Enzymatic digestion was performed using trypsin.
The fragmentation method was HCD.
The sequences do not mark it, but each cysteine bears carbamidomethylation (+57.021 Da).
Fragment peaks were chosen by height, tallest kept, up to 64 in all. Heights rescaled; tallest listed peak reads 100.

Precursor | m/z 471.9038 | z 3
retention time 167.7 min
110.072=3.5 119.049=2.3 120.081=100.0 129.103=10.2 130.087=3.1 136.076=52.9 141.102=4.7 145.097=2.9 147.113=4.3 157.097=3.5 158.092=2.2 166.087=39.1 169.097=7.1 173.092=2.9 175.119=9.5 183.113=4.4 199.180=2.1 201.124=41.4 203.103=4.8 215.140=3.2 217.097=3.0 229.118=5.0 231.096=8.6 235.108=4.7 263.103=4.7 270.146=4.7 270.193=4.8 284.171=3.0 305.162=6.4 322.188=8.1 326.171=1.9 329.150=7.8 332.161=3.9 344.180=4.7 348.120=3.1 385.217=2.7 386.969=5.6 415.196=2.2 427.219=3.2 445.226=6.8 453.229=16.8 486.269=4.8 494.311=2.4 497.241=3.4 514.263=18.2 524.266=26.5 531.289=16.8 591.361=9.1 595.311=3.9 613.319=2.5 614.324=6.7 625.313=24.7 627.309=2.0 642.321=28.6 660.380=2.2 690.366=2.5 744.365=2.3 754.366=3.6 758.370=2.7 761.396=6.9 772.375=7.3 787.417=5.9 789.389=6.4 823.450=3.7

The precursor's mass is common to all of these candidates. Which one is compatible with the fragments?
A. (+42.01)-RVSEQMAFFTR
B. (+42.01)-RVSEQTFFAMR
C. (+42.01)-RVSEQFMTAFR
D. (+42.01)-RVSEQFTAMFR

It is D, (+42.01)-RVSEQFTAMFR.

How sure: 0.99
Annotation:
y1+: 175.119
y2+: 322.188
y3+: 453.229
y4+: 524.266
y5+: 625.313
y6+: 772.375
b3+: 385.217
b4+: 514.263
b5+: 642.321
b6+: 789.389
y1-NH3+: 158.092
y2-NH3+: 305.162
y6-H2O+: 754.366
b4-NH3+: 497.241
a2+: 270.193
a4+: 486.269
a5+: 614.324
a6+: 761.396
int TA-CO: 145.097
int TA: 173.092
immonium F: 120.081